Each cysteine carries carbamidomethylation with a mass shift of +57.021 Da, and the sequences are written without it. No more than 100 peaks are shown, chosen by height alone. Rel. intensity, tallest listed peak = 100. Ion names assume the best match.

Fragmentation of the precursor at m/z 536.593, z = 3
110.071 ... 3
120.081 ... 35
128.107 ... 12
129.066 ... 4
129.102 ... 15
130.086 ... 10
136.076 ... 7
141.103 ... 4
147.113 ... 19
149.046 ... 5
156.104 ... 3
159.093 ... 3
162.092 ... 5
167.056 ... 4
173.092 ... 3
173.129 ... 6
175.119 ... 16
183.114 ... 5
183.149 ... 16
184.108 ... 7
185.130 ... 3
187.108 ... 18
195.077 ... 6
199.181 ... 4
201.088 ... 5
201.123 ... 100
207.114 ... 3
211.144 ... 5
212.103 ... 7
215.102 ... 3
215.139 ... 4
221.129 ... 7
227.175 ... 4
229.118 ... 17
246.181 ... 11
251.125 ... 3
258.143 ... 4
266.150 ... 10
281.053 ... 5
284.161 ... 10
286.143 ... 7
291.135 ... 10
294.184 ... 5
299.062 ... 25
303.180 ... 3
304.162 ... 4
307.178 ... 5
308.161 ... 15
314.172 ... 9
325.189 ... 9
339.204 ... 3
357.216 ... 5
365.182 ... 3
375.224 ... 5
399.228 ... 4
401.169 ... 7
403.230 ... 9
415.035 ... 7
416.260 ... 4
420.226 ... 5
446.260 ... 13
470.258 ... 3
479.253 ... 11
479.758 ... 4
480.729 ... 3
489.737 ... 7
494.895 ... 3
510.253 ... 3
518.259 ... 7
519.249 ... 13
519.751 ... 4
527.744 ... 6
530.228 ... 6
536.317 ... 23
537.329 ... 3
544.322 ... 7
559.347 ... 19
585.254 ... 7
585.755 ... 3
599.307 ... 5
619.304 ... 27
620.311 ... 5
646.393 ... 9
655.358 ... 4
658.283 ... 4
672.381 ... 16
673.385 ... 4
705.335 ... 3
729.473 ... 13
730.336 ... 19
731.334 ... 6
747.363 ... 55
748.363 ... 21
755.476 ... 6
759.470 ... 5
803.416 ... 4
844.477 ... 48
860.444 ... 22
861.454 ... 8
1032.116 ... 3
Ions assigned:
175.12  y1
303.18  y2
416.26  y3
544.32  y4
672.38  y5
803.42  y6
156.10  b1
284.16  b2
530.23  b4
658.28  b5
399.23  y3-NH3
655.36  y5-NH3
266.15  b2-H2O
128.11  a1
120.08  imm F
673.39  y5 isotope
Putative IDs:
  [+42.0106]-IQMDQFMQQLQR (0.75)
Precursor neutral mass: 1606.757 Da

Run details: Sample from Homo sapiens. The study asks how the expression level of the dominant keratin 14 R125P mutation, which causes epidermolysis bullosa simplex, reshapes the adhesome and matrisome. Integrin adhesion complexes were isolated from isogenic human keratinocyte lines expressing defined ratios of wild-type and mutant K14 and quantified by label-free spectral-count proteomics. Sample conditions: material: integrin adhesion complexes from keratinocytes; time: 72 h culture; extract: DTBP-crosslinked integrin adhesion complex isolation, in-gel trypsin digestion. Proteins were digested with trypsin. Recorded on Q Exactive HF.